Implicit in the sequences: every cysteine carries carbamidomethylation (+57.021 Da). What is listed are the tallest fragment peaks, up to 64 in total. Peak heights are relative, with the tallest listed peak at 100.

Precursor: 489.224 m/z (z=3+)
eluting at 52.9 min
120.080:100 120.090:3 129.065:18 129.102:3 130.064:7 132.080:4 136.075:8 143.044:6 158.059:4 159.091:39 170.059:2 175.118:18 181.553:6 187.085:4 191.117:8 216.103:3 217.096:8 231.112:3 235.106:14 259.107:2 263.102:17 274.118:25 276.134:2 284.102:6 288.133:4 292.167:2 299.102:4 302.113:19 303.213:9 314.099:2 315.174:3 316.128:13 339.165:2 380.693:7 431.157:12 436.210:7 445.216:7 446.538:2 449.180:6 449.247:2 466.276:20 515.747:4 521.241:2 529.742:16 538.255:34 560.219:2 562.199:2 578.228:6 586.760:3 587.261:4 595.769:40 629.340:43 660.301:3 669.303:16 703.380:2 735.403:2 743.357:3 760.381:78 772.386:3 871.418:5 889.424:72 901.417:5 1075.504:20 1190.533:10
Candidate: GAFDWEMYYKR
Estimated probability: 99%
Other contenders: none close
Modified residues: none
Chemical formula: C69H92N16O18S
Explained intensity: 88%
Bonds covered: 9 of 10
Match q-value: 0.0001
Annotated peaks: 120.080 (imm F), 129.065 (b2), 136.075 (imm Y), 159.091 (imm W), 175.118 (y1), 235.106 (internal-FD-CO), 263.102 (internal-FD), 274.118 (internal-DW-CO), 276.134 (b3), 288.133 (internal-WE-CO), 292.167 (internal-YK), 302.113 (internal-DW), 303.213 (y2), 315.174 (y4^2), 316.128 (internal-WE), 380.693 (y5^2), 431.157 (internal-DWE), 436.210 (y6-H2O^2), 445.216 (y6^2), 446.538 (y9^3), 449.180 (internal-FDW), 449.247 (y3-NH3), 466.276 (y3), 529.742 (y7-NH3^2), 538.255 (y7^2), 562.199 (internal-DWEM), 578.228 (internal-FDWE), 586.760 (y8-H2O^2), 587.261 (y8-NH3^2), 595.769 (y8^2), 629.340 (y4), 660.301 (y9-H2O^2), 669.303 (y9^2), 743.357 (y5-NH3), 760.381 (y5), 871.418 (y6-H2O), 889.424 (y6), 1075.504 (y7), 1190.533 (y8)

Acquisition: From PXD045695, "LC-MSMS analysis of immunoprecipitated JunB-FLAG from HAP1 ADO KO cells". The origin of the sample is Homo sapiens. The study asks whether N-terminal cysteine proteins are acetylated by NatA or oxidised by the oxygen-sensing enzyme ADO. Here, FLAG-tagged JunB was immunoprecipitated from ADO knockout HAP1 cells treated with control siRNA or siRNA against NAA10 or NAA20, with two biological replicates each. The JunB N-terminal acetylation status was then determined by LC-MS/MS. Experimental condition: strain: HAP1; material: cells; genotype: ADO knockout, transfected with JUNB-FLAG plasmid; health: chronic myelogenous leukemia derived cell line; treatment: non-targeting control siRNA; dose: 25 nM siRNA; medium: IMDM; extract: JUNB-FLAG immunoprecipitation (Flag-Trap), Arg-C digest. Instrument: Orbitrap Eclipse, HCD.